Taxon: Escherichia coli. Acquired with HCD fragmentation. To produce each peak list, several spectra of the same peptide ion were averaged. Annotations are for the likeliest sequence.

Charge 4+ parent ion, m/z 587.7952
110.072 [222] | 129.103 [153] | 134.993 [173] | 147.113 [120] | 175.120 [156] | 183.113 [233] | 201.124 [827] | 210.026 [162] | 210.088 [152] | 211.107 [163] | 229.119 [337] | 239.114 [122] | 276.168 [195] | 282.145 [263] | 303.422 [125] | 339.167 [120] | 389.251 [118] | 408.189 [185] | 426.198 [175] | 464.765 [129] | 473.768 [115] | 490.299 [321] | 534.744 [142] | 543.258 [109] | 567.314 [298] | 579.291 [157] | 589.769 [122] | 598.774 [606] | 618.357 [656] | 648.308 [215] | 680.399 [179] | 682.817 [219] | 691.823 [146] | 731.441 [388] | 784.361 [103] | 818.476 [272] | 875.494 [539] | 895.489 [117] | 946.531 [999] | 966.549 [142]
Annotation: y1 at 147.113; y3 2+ at 183.113; y5 at 567.314; y6 at 680.399; y8 at 895.489; b2 at 239.114; b10 2+ at 534.744; b11 2+ at 598.774; b12 2+ at 648.308; b13 2+ at 691.823; b15 2+ at 784.361; y1-H2O at 129.103; y2-H2O at 276.168; b11-H2O 2+ at 589.769; b13-H2O 2+ at 682.817; imm H at 110.072
Peptide: HTTSQANRGDQVSANTLTTAFK
Confidence in the match: 99%
Molecular formula: C97H158N32O36 | Matched intensity: 32% | Order not fixed by the main ion series: H1-T2, T3-D10, A20-F21